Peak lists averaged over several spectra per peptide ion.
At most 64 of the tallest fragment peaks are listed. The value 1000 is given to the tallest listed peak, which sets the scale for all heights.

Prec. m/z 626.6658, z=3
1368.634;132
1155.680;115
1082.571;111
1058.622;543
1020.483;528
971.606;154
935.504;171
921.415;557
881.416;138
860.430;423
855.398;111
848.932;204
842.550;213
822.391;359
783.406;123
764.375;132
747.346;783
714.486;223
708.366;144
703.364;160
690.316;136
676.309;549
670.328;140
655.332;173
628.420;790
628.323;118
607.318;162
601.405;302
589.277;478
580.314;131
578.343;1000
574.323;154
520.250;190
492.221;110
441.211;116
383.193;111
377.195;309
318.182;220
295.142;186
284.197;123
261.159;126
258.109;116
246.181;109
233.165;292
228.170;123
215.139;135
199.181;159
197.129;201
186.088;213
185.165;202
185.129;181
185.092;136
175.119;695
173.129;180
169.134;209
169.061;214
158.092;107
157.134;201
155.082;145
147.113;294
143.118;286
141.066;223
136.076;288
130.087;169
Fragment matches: y1 (175.12); y6 (670.33); y7 (783.41); b2 (185.13); y1-NH3 (158.09); y7-H2O++ (383.19); a2 (157.13)
Putative peptide: ALGLSQPGNGSLLATHADR, 60%

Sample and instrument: The sample analysed here came from Escherichia coli. Fragmentation: HCD.